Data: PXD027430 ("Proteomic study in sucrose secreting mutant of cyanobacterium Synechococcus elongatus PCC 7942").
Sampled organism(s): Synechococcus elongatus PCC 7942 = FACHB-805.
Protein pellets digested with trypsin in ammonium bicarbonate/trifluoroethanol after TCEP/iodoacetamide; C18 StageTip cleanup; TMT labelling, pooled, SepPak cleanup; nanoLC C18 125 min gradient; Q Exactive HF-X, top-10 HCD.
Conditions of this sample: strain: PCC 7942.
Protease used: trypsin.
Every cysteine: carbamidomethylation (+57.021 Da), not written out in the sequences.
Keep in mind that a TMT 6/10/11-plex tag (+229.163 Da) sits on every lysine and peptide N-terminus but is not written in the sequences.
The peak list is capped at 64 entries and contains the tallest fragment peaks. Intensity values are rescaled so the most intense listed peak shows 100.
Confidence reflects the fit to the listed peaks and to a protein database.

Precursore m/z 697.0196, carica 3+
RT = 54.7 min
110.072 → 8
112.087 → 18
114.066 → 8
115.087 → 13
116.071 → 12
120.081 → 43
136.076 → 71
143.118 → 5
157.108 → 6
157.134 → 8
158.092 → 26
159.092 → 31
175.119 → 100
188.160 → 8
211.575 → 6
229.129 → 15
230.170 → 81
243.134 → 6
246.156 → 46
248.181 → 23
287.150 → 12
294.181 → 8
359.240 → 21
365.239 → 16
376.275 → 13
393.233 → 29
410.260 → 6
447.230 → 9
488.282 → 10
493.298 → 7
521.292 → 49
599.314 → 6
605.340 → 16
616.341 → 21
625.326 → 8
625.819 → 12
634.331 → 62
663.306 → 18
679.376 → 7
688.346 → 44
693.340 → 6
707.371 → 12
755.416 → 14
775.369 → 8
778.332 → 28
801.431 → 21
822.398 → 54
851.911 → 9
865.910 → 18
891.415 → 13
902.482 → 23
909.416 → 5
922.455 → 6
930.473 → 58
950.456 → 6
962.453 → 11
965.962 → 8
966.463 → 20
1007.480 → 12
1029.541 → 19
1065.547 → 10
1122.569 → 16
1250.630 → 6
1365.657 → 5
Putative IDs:
  YQWDQGYFRQEIAR, 99%
Monoisotopic mass: 2088.0380 Da; Bond coverage: 11 of 13; Source protein: Photosystem II CP47 reaction center protein (psbB, P31094)
Assigned peaks: 112.087: imm. R-NH3, 120.081: imm. F, 136.076: imm. Y, 157.108: y1-H2O, 158.092: y1-NH3, 159.092: imm. W, 175.119: y1, 229.129: y2-NH3, 230.170: cleaved tag, 243.134: internal EI, 246.156: y2, 359.240: y3, 365.239: a1, 393.233: b1, 488.282: y4, 493.298: a2, 521.292: b2, 599.314: y5-NH3, 616.341: y5, 625.326: y10-H2O++, 625.819: y10-NH3++, 634.331: y10++, 679.376: a3, 707.371: b3, 755.416: y6-NH3, 822.398: b4, 865.910: b11++, 902.482: y7-NH3, 922.455: b12++, 950.456: b5, 1007.480: b6, 1065.547: y8-NH3, 1122.569: y9-NH3, 1250.630: y10-NH3, 1365.657: y11-NH3